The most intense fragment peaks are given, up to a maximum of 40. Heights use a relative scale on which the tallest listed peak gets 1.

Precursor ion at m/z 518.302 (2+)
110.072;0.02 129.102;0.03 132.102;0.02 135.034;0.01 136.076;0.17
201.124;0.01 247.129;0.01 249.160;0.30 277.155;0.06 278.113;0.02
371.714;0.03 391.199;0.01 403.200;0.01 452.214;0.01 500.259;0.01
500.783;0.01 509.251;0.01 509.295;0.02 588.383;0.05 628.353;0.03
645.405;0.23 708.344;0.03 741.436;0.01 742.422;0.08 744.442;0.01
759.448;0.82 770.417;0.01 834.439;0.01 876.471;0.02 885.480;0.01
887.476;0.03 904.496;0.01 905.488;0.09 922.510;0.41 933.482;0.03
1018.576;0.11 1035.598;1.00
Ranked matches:
1. LYNGATRKL, 0.99
Mods: none; Share of listed intensity explained: 89%; Bonds covered: 5 of 8; Measured neutral mass: 1034.589 Da
Fragment ions:
110.072;0.02(?) 129.102;0.03(?) 132.102;0.02(y(1)) 135.034;0.01(?) 136.076;0.17(Y immonium)
201.124;0.01(?) 247.129;0.01(?) 249.160;0.30(a(2)) 277.155;0.06(b(2)) 278.113;0.02(int YN)
371.714;0.03(y(7)-NH3++) 391.199;0.01(b(3)) 403.200;0.01(?) 452.214;0.01(?) 500.259;0.01(?)
500.783;0.01(?) 509.251;0.01(?) 509.295;0.02(p-H2O++) 588.383;0.05(y(5)) 628.353;0.03(?)
645.405;0.23(y(6)) 708.344;0.03(?) 741.436;0.01(y(7)-H2O) 742.422;0.08(y(7)-NH3) 744.442;0.01(?)
759.448;0.82(y(7)) 770.417;0.01(?) 834.439;0.01(?) 876.471;0.02(?) 885.480;0.01(?)
887.476;0.03(b(8)-NH3) 904.496;0.01(b(8)) 905.488;0.09(y(8)-NH3) 922.510;0.41(y(8)) 933.482;0.03(?)
1018.576;0.11(?) 1035.598;1.00(p)

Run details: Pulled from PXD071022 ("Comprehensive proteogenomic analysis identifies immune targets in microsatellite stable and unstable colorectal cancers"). Organism(s): Homo sapiens. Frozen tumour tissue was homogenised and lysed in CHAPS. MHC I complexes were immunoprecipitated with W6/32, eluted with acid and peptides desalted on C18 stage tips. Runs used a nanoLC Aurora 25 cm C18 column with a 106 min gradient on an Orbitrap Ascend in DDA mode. Experimental condition: material: primary tumor tissue (large intestine); clinical group: colorectal adenocarcinoma; extract: HLA class I peptides (W6/32 immunoprecipitation). Sample preparation did not include digestion with a protease. Tandem mass spectra were obtained on Orbitrap Ascend.